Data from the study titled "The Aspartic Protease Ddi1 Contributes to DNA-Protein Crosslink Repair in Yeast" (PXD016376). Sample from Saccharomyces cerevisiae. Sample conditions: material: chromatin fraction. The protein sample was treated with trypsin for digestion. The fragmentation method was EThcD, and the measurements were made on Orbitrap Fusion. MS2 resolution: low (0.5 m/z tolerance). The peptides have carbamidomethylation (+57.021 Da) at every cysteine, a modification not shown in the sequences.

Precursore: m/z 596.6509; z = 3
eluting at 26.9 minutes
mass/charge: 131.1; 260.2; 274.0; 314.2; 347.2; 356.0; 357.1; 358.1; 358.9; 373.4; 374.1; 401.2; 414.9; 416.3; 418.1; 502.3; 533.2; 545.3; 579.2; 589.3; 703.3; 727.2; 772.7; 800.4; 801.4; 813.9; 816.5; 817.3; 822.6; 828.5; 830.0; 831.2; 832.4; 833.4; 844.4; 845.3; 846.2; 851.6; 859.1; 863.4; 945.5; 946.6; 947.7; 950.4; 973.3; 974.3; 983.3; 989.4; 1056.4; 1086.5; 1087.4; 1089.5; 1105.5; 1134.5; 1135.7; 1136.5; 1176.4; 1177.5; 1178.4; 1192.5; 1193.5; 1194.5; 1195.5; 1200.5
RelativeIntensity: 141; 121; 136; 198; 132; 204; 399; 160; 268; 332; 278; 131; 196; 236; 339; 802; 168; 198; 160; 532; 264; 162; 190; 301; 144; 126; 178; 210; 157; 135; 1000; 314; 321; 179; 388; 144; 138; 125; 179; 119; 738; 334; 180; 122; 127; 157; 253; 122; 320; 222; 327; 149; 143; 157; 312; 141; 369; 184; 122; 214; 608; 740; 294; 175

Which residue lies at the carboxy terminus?
Lysine (K).

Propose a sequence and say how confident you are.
{"KKVESNIEDPVDSSIK": "secure"}

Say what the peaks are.
- z1, 131.1
- y2, 260.2
- y3, 347.2
- c3 or y7^2, 373.4
- z4, 418.1
- c4, 502.3
- z5, 533.2
- c10^2, 579.2
- c5, 589.3
- c6, 703.3
- c7, 816.5
- z15^2, 822.6
- c15^2, 830.0
- z8, 844.4
- c8, 945.5
- z9, 973.3
- y9, 989.4
- z10, 1086.5
- z11, 1200.5

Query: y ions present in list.
y2, y3 and y9.

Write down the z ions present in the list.
z1, z4, z5, z8, z9, z10, z11 and z15.

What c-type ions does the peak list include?
c4, c5, c6, c7, c8, c10 and c15.